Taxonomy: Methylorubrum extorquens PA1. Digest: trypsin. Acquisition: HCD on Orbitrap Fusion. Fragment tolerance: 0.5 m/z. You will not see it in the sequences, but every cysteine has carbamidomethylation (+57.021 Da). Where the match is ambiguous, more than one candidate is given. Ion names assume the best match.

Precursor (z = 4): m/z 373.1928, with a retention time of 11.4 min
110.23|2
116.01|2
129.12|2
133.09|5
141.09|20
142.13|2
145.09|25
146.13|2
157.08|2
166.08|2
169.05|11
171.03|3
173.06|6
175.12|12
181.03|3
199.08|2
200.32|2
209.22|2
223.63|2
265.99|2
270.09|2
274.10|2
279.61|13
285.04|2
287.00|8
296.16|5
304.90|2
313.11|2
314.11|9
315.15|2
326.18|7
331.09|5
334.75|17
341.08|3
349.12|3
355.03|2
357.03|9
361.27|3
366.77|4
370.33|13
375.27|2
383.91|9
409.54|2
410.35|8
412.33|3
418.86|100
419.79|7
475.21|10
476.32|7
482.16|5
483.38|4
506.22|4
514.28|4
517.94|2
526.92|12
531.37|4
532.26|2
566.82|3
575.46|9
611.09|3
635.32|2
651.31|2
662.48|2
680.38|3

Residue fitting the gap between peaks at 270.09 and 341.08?
The interval measures 70.99 and matches alanine (A), residue mass 71.04.

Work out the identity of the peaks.
175.12: y1
331.09: y2
531.37: y4
334.75: y5^2+
370.33: y6^2+
418.86: y7^2+
279.61: y7^3+
526.92: y9^2+
575.46: y10^2+
383.91: y10^3+
173.06: b2
270.09: b3
341.08: b4
314.11: y2-NH3
145.09: a2

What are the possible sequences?
TAPAPTDPAHAERR
Chance of being right: 99%

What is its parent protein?
Glycerate kinase (KEC54_15440, A0AAX3WA75), residues 2 to 15; it is shared, with other genes numbering 2.

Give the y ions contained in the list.
y1, y2, y4, y5, y6, y7, y9 and y10.

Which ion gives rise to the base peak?
The ion observed at m/z 418.86 is y7^2+. It represents the last 7 residues (PAHAERR), charge 2+.